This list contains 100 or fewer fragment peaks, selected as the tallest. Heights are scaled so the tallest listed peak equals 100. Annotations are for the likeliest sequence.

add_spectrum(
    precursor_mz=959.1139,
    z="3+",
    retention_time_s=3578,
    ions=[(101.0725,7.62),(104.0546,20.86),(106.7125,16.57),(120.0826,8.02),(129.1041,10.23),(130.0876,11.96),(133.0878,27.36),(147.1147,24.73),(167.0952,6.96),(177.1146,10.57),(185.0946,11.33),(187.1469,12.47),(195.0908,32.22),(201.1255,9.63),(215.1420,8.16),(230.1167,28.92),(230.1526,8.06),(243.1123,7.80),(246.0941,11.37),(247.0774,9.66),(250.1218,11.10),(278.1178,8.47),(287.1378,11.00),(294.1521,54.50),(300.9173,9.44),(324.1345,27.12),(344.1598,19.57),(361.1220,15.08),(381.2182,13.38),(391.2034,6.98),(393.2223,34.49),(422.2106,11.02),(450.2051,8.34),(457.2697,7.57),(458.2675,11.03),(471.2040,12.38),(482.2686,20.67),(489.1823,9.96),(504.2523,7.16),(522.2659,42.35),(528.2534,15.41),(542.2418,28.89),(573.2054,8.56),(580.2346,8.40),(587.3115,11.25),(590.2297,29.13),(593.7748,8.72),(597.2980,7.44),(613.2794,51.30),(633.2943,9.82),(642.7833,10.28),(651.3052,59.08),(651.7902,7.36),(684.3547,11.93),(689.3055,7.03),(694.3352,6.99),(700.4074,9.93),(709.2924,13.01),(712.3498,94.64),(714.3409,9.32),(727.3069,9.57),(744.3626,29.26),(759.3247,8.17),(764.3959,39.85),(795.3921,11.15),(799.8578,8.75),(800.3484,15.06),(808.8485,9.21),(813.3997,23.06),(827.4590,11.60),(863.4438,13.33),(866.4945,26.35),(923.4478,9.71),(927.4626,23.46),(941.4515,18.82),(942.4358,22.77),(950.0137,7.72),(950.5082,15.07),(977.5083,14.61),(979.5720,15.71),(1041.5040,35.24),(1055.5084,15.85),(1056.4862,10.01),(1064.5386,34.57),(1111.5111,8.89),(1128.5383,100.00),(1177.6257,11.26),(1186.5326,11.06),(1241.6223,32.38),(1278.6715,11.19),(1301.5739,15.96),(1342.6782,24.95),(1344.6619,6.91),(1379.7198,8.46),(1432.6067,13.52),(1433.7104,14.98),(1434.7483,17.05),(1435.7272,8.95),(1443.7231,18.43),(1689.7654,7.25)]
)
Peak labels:
y1	147.11
y2	294.15
y3	393.22
y4	522.27
y5	651.31
y6	764.40
y7	927.46
y8	1041.50
y9	1128.54
y10	1241.62
y11	1342.68
y12	1443.72
b2	195.09
b3	324.13
b4	471.20
b5	542.24
b6	613.28
b7	712.35
b8	813.40
b9	941.45
b10	1055.51
b10++	528.25
b11++	593.77
b12	1301.57
b13	1432.61
y1-H2O	129.10
y1-NH3	130.09
y2-CH4SO	230.15
y4-CH4SO	458.27
y4-H2O	504.25
y5-CH4SO	587.31
y5-H2O	633.29
y8-CH4SO	977.51
y9-CH4SO	1064.54
y9-NH3	1111.51
y10-CH4SO	1177.63
y11-CH4SO	1278.67
y12-CH4SO	1379.72
b7-H2O	694.34
b8-H2O	795.39
b9-H2O	923.45
b12-NH3++	642.78
b15-H2O++	808.85
a2	167.10
a7	684.35
internal-TL-CO	187.15
internal-VT	201.13
internal-TL	215.14
internal-TQ	230.12
internal-QN	243.11
internal-NM	246.09
internal-MD	247.08
internal-NY-CO	250.12
internal-NY	278.12
internal-TQN	344.16
internal-NMD	361.12
internal-NYL	391.20
internal-QNMD	489.18
imm(Q)	101.07
imm(M)	104.05
imm(F)	120.08
Candidate: GHEFAAVTQNMDMTTLSNYLEEVM(ox)K
P(correct): 99%
Alternative assignments: none
Formula: C122H191N31O43S3; Monoisotopic mass: 2874.2874 Da; Error: +11.3 ppm; Explained intensity: 71%; Species: Leuconostoc gasicomitatum; Precursor neutral mass: 2874.320 Da; Stretches of unproven order: G1-H2

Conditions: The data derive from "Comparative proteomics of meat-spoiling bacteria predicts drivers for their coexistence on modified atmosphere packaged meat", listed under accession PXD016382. Sample conditions: material: bacterial cells; medium: meat simulation medium; time: exponential growth phase. Digestion protease: trypsin. Tandem mass spectra were obtained on Q Exactive HF-X by means of HCD fragmentation.